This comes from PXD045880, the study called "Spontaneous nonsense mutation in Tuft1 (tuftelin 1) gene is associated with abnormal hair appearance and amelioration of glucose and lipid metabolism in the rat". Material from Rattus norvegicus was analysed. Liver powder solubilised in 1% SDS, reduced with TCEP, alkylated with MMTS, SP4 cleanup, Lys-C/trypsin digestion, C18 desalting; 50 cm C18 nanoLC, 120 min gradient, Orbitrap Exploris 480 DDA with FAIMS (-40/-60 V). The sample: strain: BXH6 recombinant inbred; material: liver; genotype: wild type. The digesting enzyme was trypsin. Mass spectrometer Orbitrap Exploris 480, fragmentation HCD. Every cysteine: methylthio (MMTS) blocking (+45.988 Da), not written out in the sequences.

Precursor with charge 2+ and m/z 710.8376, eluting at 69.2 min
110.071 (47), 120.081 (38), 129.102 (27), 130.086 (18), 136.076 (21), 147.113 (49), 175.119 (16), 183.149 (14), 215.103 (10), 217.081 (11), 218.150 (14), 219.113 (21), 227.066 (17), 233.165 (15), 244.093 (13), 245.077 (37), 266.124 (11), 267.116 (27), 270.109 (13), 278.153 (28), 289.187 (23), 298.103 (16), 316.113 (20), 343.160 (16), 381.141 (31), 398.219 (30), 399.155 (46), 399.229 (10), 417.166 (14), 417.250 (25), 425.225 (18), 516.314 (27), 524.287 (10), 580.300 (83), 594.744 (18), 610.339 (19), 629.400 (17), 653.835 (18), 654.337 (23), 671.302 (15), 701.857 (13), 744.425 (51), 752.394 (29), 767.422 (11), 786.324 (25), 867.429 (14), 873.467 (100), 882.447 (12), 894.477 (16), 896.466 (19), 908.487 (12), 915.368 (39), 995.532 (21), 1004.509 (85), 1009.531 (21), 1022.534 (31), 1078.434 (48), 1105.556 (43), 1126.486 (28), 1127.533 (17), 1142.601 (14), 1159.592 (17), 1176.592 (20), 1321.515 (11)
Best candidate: EDATMEDIVQAAK
Est. probability: 0.99
Formula: C58H97N15O24S
Precursor error: +3.9 ppm
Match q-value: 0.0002
Precursor neutral mass: 1419.661 Da
Order not shown by the fragments: E1-D2
What each peak is:
110.071 47 ?
120.081 38 ?
129.102 27 y1-H2O
130.086 18 y1-NH3
136.076 21 ?
147.113 49 y1
175.119 16 ?
183.149 14 ?
215.103 10 ?
217.081 11 a2
218.150 14 y2
219.113 21 ?
227.066 17 b2-H2O
233.165 15 ?
244.093 13 ?
245.077 37 b2
266.124 11 ?
267.116 27 ?
270.109 13 ?
278.153 28 ?
289.187 23 y3
298.103 16 b3-H2O
316.113 20 b3
343.160 16 ?
381.141 31 ?
398.219 30 ?
399.155 46 b4-H2O
399.229 10 ?
417.166 14 b4
417.250 25 y4
425.225 18 ?
516.314 27 y5
524.287 10 ?
580.300 83 ?
594.744 18 ?
610.339 19 ?
629.400 17 y6
653.835 18 ?
654.337 23 ?
671.302 15 ?
701.857 13 ?
744.425 51 y7
752.394 29 ?
767.422 11 ?
786.324 25 ?
867.429 14 ?
873.467 100 y8
882.447 12 ?
894.477 16 ?
896.466 19 ?
908.487 12 ?
915.368 39 ?
995.532 21 ?
1004.509 85 y9
1009.531 21 ?
1022.534 31 ?
1078.434 48 ?
1105.556 43 y10
1126.486 28 ?
1127.533 17 ?
1142.601 14 ?
1159.592 17 ?
1176.592 20 y11
1321.515 11 ?
Probable second peptide in the scan: IFHQQLEVFMK, 2+, precursor 710.38. Ions: y2 278.153, b3 398.219, y4 524.287, b5 654.337, b6 767.422, y7 894.477, b7 896.466, b8 995.532, y8 1022.534, b9 1142.601, y9 1159.592